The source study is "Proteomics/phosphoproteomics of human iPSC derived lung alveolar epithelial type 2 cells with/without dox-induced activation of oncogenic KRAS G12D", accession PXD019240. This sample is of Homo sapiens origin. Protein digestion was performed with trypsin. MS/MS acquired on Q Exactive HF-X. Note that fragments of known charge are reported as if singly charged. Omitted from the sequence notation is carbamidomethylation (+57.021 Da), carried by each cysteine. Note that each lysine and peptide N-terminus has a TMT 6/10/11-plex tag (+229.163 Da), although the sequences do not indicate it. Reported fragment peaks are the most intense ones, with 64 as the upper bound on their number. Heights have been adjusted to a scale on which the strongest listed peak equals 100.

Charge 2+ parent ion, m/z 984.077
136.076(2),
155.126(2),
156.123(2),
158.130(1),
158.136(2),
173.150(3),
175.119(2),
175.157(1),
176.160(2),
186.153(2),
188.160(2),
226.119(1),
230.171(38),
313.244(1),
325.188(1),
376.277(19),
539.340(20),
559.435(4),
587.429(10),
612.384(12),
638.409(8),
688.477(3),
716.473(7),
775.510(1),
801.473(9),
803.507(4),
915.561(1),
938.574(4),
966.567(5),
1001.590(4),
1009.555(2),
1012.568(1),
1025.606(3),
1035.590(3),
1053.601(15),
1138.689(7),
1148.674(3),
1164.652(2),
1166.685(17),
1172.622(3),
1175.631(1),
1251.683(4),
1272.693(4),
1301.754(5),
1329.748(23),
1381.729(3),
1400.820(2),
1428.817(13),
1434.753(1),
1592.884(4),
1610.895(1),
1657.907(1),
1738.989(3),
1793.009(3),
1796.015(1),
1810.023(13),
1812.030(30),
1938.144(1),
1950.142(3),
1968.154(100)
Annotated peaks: 136.076 immonium Y | 230.171 intact tag | 376.277 y1 | 539.340 y2 | 559.435 a1 | 587.429 b1 | 638.409 y3 | 688.477 a2 | 716.473 b2 | 775.510 a3 | 801.473 y4 | 803.507 b3 | 938.574 a4 | 966.567 b4 | 1001.590 y6 | 1025.606 a5 | 1035.590 b5-18 | 1053.601 b5 | 1138.689 a6 | 1148.674 b6-18 | 1164.652 y7 | 1166.685 b6 | 1251.683 y8 | 1301.754 a7 | 1329.748 b7 | 1400.820 a8 | 1428.817 b8
Possible identities:
- KESYSIYVYK	99%
Elemental formula: C85[13C]12H150N15[15N]3O24 | Matched intensity: 52% | Bond coverage: 9 of 9 | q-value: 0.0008 | Precursor neutral mass: 1966.139 Da | Stretches of unproven order: none